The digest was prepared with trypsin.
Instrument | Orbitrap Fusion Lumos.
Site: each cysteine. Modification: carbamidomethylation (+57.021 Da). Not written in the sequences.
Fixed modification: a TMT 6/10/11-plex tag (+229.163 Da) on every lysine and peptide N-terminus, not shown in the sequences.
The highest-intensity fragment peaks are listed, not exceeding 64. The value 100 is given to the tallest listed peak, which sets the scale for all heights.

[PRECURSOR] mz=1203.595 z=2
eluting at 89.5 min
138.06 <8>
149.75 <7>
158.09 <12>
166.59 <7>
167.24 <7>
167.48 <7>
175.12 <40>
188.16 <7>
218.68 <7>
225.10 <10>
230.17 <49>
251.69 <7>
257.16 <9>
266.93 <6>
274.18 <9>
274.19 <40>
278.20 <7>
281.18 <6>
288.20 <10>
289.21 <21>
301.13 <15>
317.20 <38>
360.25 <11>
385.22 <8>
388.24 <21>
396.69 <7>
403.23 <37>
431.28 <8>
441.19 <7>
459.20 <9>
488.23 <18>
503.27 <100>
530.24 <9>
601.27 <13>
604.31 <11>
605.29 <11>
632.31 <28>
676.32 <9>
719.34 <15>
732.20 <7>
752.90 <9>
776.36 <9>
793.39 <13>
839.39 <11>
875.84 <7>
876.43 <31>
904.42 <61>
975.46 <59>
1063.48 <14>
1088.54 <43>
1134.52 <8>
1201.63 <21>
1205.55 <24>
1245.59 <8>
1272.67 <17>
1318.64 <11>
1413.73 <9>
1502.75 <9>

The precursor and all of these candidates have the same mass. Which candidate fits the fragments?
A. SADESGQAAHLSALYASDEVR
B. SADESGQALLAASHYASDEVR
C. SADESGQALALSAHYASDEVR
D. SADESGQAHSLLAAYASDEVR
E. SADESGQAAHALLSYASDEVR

B, peptide SADESGQALLAASHYASDEVR. Per candidate, the matched b and y ions number 15 for A, 22 for B, 19 for C, 16 for D and 15 for E.

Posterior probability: 0.99
Peak annotations:
* 158.09 = y1-NH3
* 175.12 = y1
* 225.10 = internal SH
* 230.17 = cleaved tag
* 257.16 = y2-NH3
* 274.19 = y2
* 289.21 = a1
* 301.13 = internal HY
* 317.20 = b1
* 360.25 = a2
* 385.22 = y3-H2O
* 388.24 = b2
* 403.23 = y3
* 459.20 = internal ASHY
* 503.27 = b3
* 604.31 = a4
* 605.29 = y5
* 632.31 = b4
* 676.32 = y6
* 719.34 = b5
* 776.36 = b6
* 839.39 = y7
* 876.43 = a7
* 904.42 = b7
* 975.46 = b8
* 1063.48 = y9
* 1088.54 = b9
* 1134.52 = y10
* 1201.63 = b10
* 1205.55 = y11
* 1272.67 = b11
* 1318.64 = y12
* 1502.75 = y14